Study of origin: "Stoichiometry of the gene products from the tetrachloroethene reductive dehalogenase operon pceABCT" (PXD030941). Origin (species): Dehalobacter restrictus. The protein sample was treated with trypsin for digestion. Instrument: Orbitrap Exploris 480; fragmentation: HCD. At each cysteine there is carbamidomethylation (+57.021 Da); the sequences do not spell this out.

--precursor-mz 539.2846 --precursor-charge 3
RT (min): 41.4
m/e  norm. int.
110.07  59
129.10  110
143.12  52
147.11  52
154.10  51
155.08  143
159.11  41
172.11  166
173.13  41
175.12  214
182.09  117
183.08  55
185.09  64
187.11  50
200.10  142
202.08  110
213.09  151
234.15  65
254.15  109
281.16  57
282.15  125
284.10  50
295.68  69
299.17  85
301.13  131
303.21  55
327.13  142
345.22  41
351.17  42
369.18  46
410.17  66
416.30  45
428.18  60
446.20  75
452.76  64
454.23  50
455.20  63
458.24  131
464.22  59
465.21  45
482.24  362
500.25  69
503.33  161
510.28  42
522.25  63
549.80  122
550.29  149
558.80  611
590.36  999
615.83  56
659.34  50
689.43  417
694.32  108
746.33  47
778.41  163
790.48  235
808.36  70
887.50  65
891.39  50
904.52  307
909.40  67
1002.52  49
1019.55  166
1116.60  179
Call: QAVSNPDNTVSSIKR
Certainty: secure
Also possible: none close
Chemical formula: C66H114N22O25
Precursor error: -0.4 ppm
Bonds covered: 13 of 14
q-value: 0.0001
From protein: Chaperone protein DnaK (dnaK, A0A857DFR9)
Position in protein: 57-71
Observed mass: 1614.832 Da
Order not shown by the fragments: Q1-A2
What each peak is: 175.12 [y1] | 303.21 [y2] | 416.30 [y3] | 503.33 [y4] | 590.36 [y5] | 295.68 [y5^2] | 689.43 [y6] | 345.22 [y6^2] | 790.48 [y7] | 904.52 [y8] | 452.76 [y8^2] | 1019.55 [y9] | 510.28 [y9^2] | 1116.60 [y10] | 558.80 [y10^2] | 615.83 [y11^2] | 659.34 [y12^2] | 200.10 [b2] | 299.17 [b3] | 500.25 [b5] | 887.50 [y8-17] | 1002.52 [y9-17] | 549.80 [y10-18^2] | 550.29 [y10-17^2] | 182.09 [b2-18] | 183.08 [b2-17] | 281.16 [b3-18] | 282.15 [b3-17] | 369.18 [b4-17] | 482.24 [b5-18] | 694.32 [b7-18] | 808.36 [b8-18] | 909.40 [b9-18] | 172.11 [a2] | 159.11 [internal VS-28] | 185.09 [internal PD-28] | 187.11 [internal VS] | 202.08 [internal SN] | 213.09 [internal PD] | 327.13 [internal NPD] | 428.18 [internal PDNT]